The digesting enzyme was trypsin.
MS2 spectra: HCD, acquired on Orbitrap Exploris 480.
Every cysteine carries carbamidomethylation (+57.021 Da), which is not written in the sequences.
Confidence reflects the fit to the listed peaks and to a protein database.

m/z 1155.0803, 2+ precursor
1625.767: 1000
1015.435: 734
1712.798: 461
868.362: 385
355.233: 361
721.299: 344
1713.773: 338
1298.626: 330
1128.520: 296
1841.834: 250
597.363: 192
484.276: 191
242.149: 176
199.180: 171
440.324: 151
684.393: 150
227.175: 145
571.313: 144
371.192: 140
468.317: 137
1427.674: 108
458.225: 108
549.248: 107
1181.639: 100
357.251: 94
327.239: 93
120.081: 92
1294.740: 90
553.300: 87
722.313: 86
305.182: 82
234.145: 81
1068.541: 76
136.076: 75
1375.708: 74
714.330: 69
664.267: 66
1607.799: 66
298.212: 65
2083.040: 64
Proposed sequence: LIAGLESPTEGLIFFGDEDASK
Estimated confidence: secure
Molecular formula: C104H161N23O36 | Error: -0.6 ppm | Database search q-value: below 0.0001 | Neutral mass: 2308.146 Da | Stretches of unproven order: P8-T9, G11-L12, G16-D17, E18-D19, S21-K22
Interpreted peaks: 234.15 (y2+), 305.18 (y3+), 549.25 (y5+), 721.30 (y7+), 868.36 (y8+), 1015.44 (y9+), 1128.52 (y10+), 1298.63 (y12+), 1427.67 (y13+), 1625.77 (y15+), 1712.80 (y16+), 1841.83 (y17+), 227.18 (b2+), 298.21 (b3+), 355.23 (b4+), 468.32 (b5+), 597.36 (b6+), 684.39 (b7+), 1181.64 (b12+), 199.18 (a2+), 327.24 (a4+), 440.32 (a5+), 242.15 (int IAG), 371.19 (int AGLE), 120.08 (immonium F)